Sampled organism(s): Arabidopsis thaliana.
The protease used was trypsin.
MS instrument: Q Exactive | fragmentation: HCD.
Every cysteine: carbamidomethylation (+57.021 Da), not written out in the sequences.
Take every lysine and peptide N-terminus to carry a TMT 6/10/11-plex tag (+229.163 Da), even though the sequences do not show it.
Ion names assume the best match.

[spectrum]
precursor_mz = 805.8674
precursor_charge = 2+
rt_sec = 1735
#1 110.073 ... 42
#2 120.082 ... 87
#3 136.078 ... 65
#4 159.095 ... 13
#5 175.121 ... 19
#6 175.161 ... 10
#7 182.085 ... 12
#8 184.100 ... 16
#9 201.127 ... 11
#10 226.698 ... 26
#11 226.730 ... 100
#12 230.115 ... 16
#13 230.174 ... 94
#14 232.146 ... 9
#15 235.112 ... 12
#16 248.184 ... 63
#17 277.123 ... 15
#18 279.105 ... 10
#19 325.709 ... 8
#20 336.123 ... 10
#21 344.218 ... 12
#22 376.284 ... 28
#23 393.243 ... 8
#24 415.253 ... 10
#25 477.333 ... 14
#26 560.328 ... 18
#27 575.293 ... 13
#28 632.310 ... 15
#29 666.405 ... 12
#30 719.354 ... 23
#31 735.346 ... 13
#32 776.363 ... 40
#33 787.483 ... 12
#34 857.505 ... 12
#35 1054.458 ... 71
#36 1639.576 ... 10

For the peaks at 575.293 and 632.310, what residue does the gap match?
The gap amounts to 57.017; the matching residue is glycine (G) at residue mass 57.021.

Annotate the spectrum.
[(182.085, "y(1) +Y"), (344.218, "b(1) +N"), (415.253, "b(2) +A"), (575.293, "b(3) +C"), (632.310, "b(4) +G"), (719.354, "b(5) +S"), (776.363, "b(6) +G"), (1054.458, "b(8) +YD"), (336.123, "int. GYD"), (120.082, "F immonium"), (136.078, "Y immonium"), (230.174, "whole tag")]

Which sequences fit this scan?
#1 NACGSGYDFEVY [0.99]

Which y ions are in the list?
y1.

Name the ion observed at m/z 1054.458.
You are looking at b(8) at m/z 1054.458, which corresponds to the first 8 residues (NACGSGYD), charge 1+.

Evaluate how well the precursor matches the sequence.
Against the calculated m/z of 805.8534, the error is +17.4 ppm.

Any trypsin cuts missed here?
No site was missed.